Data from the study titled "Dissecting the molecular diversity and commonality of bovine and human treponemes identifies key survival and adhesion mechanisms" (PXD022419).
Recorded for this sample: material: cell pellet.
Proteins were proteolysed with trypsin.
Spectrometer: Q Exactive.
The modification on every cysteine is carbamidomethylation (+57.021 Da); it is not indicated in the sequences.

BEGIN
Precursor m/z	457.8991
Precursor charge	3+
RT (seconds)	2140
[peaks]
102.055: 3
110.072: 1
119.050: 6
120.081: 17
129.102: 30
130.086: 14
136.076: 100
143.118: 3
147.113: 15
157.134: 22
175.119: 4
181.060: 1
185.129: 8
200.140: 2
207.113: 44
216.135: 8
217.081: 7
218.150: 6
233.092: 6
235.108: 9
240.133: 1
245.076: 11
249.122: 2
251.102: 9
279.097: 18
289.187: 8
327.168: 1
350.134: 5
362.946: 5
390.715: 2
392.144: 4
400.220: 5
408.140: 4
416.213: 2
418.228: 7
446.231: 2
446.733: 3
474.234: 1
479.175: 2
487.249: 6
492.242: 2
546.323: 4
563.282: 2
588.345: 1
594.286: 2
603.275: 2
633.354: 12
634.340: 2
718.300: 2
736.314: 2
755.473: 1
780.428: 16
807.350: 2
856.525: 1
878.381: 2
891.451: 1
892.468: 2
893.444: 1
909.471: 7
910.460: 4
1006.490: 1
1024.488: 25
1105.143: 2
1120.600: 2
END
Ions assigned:
- 147.113: y1
- 218.150: y2
- 289.187: y3
- 418.228: y4
- 546.323: y5
- 633.354: y6
- 780.428: y7
- 390.715: y7²⁺
- 909.471: y8
- 1024.488: y9
- 594.286: y10²⁺
- 185.129: b2
- 129.102: y1-H2O
- 130.086: y1-NH3
- 200.140: y2-H2O
- 400.220: y4-H2O
- 891.451: y8-H2O
- 446.231: y8-H2O²⁺
- 1006.490: y9-H2O
- 157.134: a2
- 207.113: internal AY-CO
- 216.135: internal SK
- 217.081: internal DE-CO
- 235.108: internal AY
- 245.076: internal DE
- 251.102: internal YD-CO
- 279.097: internal YD
- 350.134: internal AYD
- 392.144: internal DEF
- 408.140: internal YDE
- 416.213: internal SKEA
- 479.175: internal AYDE
- 492.242: internal EFSK
- 102.055: imm(E)
- 120.081: imm(F)
- 136.076: imm(Y)
Top hit: IAYDEFSKEAAK, secure
Elemental formula: C62H94N14O21
Precursor mass error: +2.7 ppm
Intensity explained: 86%
Cleavages seen: 10 of 11
Measured neutral mass: 1370.675 Da
Residues the ladder does not order: I1-A2